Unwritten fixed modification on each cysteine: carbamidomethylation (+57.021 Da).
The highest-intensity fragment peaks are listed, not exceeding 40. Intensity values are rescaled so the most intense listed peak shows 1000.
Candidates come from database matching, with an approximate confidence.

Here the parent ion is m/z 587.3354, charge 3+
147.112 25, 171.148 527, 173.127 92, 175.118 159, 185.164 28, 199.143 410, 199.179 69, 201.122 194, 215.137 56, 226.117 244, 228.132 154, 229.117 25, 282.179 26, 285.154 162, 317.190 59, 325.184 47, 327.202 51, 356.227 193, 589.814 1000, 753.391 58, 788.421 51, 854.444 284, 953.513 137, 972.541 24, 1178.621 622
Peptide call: VVAGVGVPQVTAIHDAAR [0.90]
Modifications: none
Bonds covered: 8 of 17
Order not fixed by the main ion series: A3-G4, V5-V7, P8-Q9, A12-D15
Peak identities: a2 (171.148), VT-CO internal (173.127), y1 (175.118), b2 (199.143), VT internal (201.122), PQ internal (226.117), QV internal (228.132), AGVG internal (285.154), y3 (317.190), VPQ internal (325.184), b4 (327.202), y11++ (589.814), y7 (753.391), y8 (854.444), y9 (953.513), y11 (1178.621)

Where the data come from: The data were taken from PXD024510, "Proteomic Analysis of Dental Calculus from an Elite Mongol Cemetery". Sample details: organism: Homo sapiens; material: dental calculus (archaeological); extract: SP3 protein extraction, trypsin digest. Digestion was done with trypsin. The instrument was Q Exactive.